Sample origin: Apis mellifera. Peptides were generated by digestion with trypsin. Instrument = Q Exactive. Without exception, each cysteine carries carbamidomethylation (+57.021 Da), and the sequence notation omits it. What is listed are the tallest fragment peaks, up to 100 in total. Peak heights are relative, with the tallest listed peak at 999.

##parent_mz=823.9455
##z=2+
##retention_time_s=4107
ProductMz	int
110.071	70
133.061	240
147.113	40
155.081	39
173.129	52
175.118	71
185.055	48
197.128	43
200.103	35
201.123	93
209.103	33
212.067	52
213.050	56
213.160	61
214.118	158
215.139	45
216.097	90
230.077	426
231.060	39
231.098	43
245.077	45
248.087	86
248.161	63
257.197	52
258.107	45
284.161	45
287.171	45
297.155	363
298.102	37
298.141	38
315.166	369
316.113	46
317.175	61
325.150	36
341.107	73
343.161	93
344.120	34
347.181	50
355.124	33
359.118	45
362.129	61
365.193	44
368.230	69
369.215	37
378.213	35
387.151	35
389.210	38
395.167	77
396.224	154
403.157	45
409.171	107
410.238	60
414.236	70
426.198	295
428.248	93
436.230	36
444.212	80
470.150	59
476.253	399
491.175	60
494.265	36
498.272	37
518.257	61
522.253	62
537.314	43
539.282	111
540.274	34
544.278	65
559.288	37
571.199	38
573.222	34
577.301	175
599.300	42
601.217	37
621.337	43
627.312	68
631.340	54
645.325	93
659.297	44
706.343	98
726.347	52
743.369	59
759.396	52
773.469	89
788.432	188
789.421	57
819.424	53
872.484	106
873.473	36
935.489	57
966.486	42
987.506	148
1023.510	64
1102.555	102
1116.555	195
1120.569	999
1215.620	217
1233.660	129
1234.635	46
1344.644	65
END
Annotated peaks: 147.113: y1 | 214.118: b2 | 248.161: y2 | 287.171: a3 | 297.155: b3-H2O | 298.141: b3-NH3 | 315.166: b3 | 396.224: b4-H2O | 414.236: b4 | 428.248: internal-NTVL | 476.253: y4 | 544.278: internal-PGFIE | 559.288: y5-H2O | 577.301: y5 | 645.325: internal-PGFIET | 706.343: y6 | 819.424: y7 | 1023.510: y9 | 1102.555: y10-H2O | 1120.569: y10 | 1233.660: y11
Leading candidate: VNTVLPGFIETPMTK (confident, 99%)
Chemical formula: C75H123N17O22S; Error: +0.9 ppm; Matched intensity: 39%; Bond coverage: 11 of 14; Organism: Apis mellifera; Precursor neutral mass: 1645.876 Da; Residues the ladder does not order: V1-N2, G7-F8, P12-M13